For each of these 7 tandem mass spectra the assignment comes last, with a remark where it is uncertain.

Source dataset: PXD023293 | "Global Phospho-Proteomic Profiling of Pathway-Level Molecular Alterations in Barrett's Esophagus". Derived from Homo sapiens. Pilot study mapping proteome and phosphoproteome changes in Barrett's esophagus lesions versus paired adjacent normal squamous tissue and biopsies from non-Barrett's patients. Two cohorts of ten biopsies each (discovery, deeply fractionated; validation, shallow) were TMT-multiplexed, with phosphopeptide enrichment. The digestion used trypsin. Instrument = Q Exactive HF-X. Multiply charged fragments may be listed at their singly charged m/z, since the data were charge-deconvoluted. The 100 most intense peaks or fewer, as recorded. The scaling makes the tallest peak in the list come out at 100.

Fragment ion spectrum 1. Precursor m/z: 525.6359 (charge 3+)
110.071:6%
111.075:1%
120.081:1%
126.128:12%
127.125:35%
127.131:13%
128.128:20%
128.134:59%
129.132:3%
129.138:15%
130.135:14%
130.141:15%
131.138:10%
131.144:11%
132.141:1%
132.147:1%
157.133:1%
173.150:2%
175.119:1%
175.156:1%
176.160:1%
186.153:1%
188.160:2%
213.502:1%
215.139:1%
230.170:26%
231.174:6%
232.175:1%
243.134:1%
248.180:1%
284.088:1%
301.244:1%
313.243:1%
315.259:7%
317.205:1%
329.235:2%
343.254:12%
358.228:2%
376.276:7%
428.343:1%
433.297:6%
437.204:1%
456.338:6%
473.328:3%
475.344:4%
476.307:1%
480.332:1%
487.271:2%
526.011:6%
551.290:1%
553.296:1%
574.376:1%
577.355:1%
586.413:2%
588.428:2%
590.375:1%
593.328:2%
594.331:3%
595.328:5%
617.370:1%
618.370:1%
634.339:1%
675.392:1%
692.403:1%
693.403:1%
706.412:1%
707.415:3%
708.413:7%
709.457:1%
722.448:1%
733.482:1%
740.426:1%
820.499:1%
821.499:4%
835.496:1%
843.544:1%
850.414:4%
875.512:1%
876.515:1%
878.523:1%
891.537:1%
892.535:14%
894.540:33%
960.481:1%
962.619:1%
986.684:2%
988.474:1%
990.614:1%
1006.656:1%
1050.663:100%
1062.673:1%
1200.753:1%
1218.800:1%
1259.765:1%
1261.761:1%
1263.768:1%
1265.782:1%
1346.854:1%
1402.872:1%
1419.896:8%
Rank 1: [TMT6plex]-QEFTDHLVK[TMT6plex] (90%)
Peak assignments:
| m/z | ion |
|---|---|
| 110.07 | imm(H) |
| 111.08 | imm(H) iso1 |
| 120.08 | imm(F) |
| 126.13 | reporter ion |
| 127.13 | reporter ion |
| 127.13 | reporter ion |
| 128.13 | reporter ion |
| 128.13 | reporter ion |
| 129.13 | reporter ion |
| 129.14 | reporter ion |
| 130.14 | reporter ion |
| 130.14 | reporter ion |
| 131.14 | reporter ion |
| 131.14 | reporter ion |
| 132.14 | reporter ion iso1 |
| 132.15 | reporter ion iso1 |
| 230.17 | intact tag |
| 231.17 | intact tag iso1 |
| 232.18 | intact tag iso2 |
| 358.23 | b1 |
| 376.28 | y1 |
| 475.34 | y2 |
| 487.27 | b2 |
| 588.43 | y3 |
| 634.34 | b3 |
| 850.41 | b5 |

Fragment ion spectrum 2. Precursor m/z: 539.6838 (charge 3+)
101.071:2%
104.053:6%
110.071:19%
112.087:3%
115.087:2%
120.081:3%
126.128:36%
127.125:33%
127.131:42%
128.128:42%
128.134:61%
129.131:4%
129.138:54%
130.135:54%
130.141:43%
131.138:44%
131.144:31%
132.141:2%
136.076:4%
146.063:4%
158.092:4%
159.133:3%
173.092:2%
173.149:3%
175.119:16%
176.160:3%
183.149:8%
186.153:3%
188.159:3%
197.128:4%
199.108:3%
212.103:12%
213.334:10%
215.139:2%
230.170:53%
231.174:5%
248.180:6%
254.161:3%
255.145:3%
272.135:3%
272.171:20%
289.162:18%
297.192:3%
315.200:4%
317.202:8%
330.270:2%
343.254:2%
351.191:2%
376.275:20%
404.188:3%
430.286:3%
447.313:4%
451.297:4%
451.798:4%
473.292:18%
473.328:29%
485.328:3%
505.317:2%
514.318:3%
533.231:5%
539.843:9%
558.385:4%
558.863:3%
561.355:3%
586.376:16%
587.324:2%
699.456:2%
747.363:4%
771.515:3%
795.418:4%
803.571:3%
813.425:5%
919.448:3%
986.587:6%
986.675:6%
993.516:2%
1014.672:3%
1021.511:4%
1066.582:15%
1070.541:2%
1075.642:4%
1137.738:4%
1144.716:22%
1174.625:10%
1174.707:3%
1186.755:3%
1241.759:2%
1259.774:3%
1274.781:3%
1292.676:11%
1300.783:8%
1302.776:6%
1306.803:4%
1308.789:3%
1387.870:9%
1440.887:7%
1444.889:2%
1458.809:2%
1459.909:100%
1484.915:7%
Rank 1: [TMT6plex]-SIK[TMT6plex]NLEPK[TMT6plex] isolated at M+1 (80%)
Peak assignments:
| m/z | ion |
|---|---|
| 126.13 | reporter ion |
| 127.13 | reporter ion |
| 127.13 | reporter ion |
| 128.13 | reporter ion |
| 128.13 | reporter ion |
| 129.13 | reporter ion |
| 129.14 | reporter ion |
| 130.14 | reporter ion |
| 130.14 | reporter ion |
| 131.14 | reporter ion |
| 131.14 | reporter ion |
| 132.14 | reporter ion iso1 |
| 230.17 | intact tag |
| 231.17 | intact tag iso1 |
| 317.20 | b1 |
| 376.28 | y1 |
| 430.29 | b2 |
| 451.30 | b4^2 |
| 451.80 | b4^2 iso1 |
| 473.33 | y2 |
| 986.68 | a5 |
| 1014.67 | b5 |
| 1186.76 | y6 |

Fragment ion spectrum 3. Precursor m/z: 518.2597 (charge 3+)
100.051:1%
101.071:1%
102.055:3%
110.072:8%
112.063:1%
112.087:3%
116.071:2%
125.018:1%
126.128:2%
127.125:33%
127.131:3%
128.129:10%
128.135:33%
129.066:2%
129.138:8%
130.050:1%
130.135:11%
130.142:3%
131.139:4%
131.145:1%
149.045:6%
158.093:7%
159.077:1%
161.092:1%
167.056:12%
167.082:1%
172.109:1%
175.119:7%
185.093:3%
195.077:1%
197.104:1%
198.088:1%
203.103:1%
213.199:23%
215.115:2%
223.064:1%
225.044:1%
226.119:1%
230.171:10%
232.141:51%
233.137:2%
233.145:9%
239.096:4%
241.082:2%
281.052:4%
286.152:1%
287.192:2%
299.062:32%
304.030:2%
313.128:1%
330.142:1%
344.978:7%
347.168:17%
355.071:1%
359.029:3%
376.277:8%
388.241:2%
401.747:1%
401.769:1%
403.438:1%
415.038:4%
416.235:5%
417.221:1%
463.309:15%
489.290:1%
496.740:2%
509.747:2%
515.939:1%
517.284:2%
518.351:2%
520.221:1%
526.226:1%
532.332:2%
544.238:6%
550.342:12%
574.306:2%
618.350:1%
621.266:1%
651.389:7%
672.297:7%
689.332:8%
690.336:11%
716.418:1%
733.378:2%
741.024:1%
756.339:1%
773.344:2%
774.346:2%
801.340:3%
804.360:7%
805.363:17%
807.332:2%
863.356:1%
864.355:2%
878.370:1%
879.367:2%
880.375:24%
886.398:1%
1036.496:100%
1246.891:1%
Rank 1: EREEQETTSSK[TMT6plex] (90%)
Peak assignments:
| m/z | ion |
|---|---|
| 101.07 | imm(Q) |
| 102.06 | a1 |
| 112.09 | imm(R-NH3) |
| 126.13 | reporter ion |
| 127.13 | reporter ion |
| 127.13 | reporter ion |
| 128.13 | reporter ion |
| 128.14 | reporter ion |
| 129.14 | reporter ion |
| 130.14 | reporter ion |
| 130.14 | reporter ion |
| 131.14 | reporter ion |
| 131.15 | reporter ion |
| 230.17 | intact tag |
| 286.15 | b2 |
| 376.28 | y1 |
| 463.31 | y2 |
| 526.23 | b4-H2O |
| 532.33 | y3-H2O |
| 544.24 | b4 |
| 550.34 | y3 |
| 651.39 | y4 |
| 672.30 | b5 |
| 773.34 | a6 |
| 801.34 | b6 |

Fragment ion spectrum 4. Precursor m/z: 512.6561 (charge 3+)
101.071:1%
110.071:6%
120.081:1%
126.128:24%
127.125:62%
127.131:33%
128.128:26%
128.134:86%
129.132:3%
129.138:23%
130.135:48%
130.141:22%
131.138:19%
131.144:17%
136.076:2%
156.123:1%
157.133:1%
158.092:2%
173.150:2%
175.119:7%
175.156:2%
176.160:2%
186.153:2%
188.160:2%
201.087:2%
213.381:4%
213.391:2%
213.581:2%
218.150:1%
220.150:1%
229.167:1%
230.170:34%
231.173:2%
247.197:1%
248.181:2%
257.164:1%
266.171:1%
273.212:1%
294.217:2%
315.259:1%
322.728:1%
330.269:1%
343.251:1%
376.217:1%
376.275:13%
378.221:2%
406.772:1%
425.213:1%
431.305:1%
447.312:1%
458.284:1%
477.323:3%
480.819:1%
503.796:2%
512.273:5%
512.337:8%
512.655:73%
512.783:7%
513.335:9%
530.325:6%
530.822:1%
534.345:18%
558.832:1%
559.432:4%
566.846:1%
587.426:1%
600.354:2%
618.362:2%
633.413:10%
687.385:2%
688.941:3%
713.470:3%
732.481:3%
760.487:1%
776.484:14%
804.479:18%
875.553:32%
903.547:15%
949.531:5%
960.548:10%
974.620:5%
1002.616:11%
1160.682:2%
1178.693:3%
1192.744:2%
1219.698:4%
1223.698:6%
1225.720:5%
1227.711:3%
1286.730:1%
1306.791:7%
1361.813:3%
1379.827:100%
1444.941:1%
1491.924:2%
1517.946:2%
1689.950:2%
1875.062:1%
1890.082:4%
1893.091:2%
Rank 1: [TMT6plex]-K[TMT6plex]GC[Carbamidomethyl]VVGTK[TMT6plex] (99%)
Peak assignments:
| m/z | ion |
|---|---|
| 126.13 | reporter ion |
| 127.13 | reporter ion |
| 127.13 | reporter ion |
| 128.13 | reporter ion |
| 128.13 | reporter ion |
| 129.13 | reporter ion |
| 129.14 | reporter ion |
| 130.14 | reporter ion |
| 130.14 | reporter ion |
| 131.14 | reporter ion |
| 131.14 | reporter ion |
| 230.17 | intact tag |
| 231.17 | intact tag iso1 |
| 294.22 | b1^2 |
| 322.73 | b2^2 |
| 376.28 | y1 |
| 477.32 | y2 |
| 512.66 | prec^3 |
| 530.33 | b6^2 |
| 530.82 | b6^2 iso1 |
| 534.35 | y3 |
| 559.43 | a1 |
| 587.43 | b1 |
| 633.41 | y4 |
| 732.48 | y5 |
| 776.48 | a3 |
| 804.48 | b3 |
| 875.55 | a4 |
| 903.55 | b4 |
| 949.53 | y7 |
| 974.62 | a5 |
| 1002.62 | b5 |
| 1160.68 | b7 |

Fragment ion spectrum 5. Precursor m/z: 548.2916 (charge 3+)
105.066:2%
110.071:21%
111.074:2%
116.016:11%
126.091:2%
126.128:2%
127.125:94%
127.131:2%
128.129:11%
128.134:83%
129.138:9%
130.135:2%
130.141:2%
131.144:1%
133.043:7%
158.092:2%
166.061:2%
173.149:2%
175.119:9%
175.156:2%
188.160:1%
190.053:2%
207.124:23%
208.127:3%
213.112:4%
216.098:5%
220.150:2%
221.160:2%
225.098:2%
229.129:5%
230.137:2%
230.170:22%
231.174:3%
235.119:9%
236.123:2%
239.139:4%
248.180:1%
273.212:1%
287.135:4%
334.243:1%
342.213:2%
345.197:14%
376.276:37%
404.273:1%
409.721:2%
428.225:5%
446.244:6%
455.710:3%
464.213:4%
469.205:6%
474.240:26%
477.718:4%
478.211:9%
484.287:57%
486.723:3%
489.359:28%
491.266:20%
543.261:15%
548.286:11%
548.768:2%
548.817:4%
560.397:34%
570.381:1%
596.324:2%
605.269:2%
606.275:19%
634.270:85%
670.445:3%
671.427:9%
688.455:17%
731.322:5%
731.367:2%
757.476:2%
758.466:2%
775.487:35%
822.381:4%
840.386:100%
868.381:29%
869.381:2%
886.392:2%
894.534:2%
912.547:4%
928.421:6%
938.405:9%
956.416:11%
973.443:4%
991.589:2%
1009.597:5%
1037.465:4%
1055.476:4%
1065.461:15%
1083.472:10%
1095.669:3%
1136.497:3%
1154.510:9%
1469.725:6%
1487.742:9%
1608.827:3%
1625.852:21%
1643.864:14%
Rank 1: [TMT6plex]-DEC[Carbamidomethyl]PHSQALK[TMT6plex] (99%)
Peak assignments:
| m/z | ion |
|---|---|
| 110.07 | imm(H) |
| 111.07 | imm(H) iso1 |
| 126.13 | reporter ion |
| 127.13 | reporter ion |
| 127.13 | reporter ion |
| 128.13 | reporter ion |
| 128.13 | reporter ion |
| 129.14 | reporter ion |
| 130.14 | reporter ion |
| 130.14 | reporter ion |
| 131.14 | reporter ion |
| 133.04 | imm(C(cam)) |
| 207.12 | int. PH-CO |
| 208.13 | int. PH-CO iso1 |
| 216.10 | int. SQ |
| 225.10 | int. HS |
| 230.17 | intact tag |
| 231.17 | intact tag iso1 |
| 235.12 | int. PH |
| 236.12 | int. PH iso1 |
| 287.14 | int. SQA |
| 345.20 | b1 |
| 376.28 | y1 |
| 446.24 | a2 |
| 469.21 | b6-H2O^2 |
| 474.24 | b2 |
| 478.21 | b6^2 |
| 489.36 | y2 |
| 560.40 | y3 |
| 606.28 | a3 |
| 634.27 | b3 |
| 670.45 | y4-H2O |
| 671.43 | y4-NH3 |
| 688.46 | y4 |
| 731.32 | b4 |
| 757.48 | y5-H2O |
| 758.47 | y5-NH3 |
| 775.49 | y5 |
| 840.39 | a5 |
| 868.38 | b5 |
| 869.38 | b5 iso1 |
| 894.53 | y6-H2O |
| 912.55 | y6 |
| 991.59 | y7-H2O |
| 1009.60 | y7 |
| 1055.48 | a7 |
| 1065.46 | b7-H2O |
| 1083.47 | b7 |
| 1136.50 | b8-H2O |
| 1154.51 | b8 |

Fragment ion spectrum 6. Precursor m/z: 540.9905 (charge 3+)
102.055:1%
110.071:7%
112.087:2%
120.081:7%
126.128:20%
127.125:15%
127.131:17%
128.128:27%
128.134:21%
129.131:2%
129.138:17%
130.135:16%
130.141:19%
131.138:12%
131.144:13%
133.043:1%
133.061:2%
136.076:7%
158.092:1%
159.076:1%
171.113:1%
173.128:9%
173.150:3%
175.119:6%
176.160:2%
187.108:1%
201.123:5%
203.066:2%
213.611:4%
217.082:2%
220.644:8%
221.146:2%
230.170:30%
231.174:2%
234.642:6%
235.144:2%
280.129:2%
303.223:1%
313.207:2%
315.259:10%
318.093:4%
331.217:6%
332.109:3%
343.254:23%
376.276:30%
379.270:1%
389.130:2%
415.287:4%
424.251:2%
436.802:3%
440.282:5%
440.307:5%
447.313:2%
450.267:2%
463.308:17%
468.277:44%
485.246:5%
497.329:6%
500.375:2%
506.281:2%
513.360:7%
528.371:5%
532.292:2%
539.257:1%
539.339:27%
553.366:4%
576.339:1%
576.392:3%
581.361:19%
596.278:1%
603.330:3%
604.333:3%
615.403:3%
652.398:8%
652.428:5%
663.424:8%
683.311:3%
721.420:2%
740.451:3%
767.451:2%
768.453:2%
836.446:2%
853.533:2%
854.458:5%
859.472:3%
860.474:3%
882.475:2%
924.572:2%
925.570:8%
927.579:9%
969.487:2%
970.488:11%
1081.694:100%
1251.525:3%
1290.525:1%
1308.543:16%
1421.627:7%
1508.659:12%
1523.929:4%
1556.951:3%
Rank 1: K[TMT6plex]GLSEDVSISK[TMT6plex] (85%); alternatively [TMT6plex]-KGLSEDVSISK[TMT6plex] (5%)
These differ only in where the modification sits.
Peak assignments (first sequence):
| m/z | ion |
|---|---|
| 102.06 | imm(E) |
| 126.13 | reporter ion |
| 127.13 | reporter ion |
| 127.13 | reporter ion |
| 128.13 | reporter ion |
| 128.13 | reporter ion |
| 129.13 | reporter ion |
| 129.14 | reporter ion |
| 130.14 | reporter ion |
| 130.14 | reporter ion |
| 131.14 | reporter ion |
| 131.14 | reporter ion |
| 230.17 | intact tag |
| 231.17 | intact tag iso1 |
| 376.28 | y1 |
| 415.29 | b2 |
| 463.31 | y2 |
| 500.38 | a3 |
| 528.37 | b3 |
| 576.39 | y3 |
| 615.40 | b4 |
| 663.42 | y4 |
| 859.47 | b6 |
| 860.47 | b6 iso1 |

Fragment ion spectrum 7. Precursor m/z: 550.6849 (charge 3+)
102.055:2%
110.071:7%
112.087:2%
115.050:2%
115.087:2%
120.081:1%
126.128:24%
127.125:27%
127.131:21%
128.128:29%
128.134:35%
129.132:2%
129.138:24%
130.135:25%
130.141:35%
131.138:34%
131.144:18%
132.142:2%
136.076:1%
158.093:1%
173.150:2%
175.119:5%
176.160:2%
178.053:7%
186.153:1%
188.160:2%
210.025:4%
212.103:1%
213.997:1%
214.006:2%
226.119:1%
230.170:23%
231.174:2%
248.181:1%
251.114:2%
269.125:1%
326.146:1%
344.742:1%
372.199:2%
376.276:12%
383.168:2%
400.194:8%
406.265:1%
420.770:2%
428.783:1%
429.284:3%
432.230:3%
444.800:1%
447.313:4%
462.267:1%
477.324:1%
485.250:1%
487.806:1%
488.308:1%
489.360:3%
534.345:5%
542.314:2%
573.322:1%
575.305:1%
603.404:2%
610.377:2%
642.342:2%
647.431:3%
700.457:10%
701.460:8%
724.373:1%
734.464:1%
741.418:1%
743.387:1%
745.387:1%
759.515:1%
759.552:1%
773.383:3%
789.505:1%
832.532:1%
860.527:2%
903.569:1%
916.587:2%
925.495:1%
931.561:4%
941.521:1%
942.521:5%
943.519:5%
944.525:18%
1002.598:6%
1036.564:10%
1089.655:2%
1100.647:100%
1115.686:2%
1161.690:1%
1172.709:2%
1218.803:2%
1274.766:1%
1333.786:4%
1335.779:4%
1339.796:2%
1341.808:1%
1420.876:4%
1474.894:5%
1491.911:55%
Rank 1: [TMT6plex]-SDK[TMT6plex]AAALGTK[TMT6plex] isolated at M+1 (75%)
Peak assignments:
| m/z | ion |
|---|---|
| 126.13 | reporter ion |
| 127.13 | reporter ion |
| 127.13 | reporter ion |
| 128.13 | reporter ion |
| 128.13 | reporter ion |
| 129.13 | reporter ion |
| 129.14 | reporter ion |
| 130.14 | reporter ion |
| 130.14 | reporter ion |
| 131.14 | reporter ion |
| 131.14 | reporter ion |
| 132.14 | reporter ion iso1 |
| 230.17 | intact tag |
| 231.17 | intact tag iso1 |
| 376.28 | y1 |
| 432.23 | b2 |
| 477.32 | y2 |
| 534.35 | y3 |
| 647.43 | y4 |
| 700.46 | y5-H2O |
| 701.46 | y5-H2O iso1 |
| 789.51 | y6 |
| 832.53 | a4 |
| 860.53 | b4 |
| 903.57 | a5 |
| 931.56 | b5 |
| 1002.60 | b6 |
| 1115.69 | b7 |
| 1172.71 | b8 |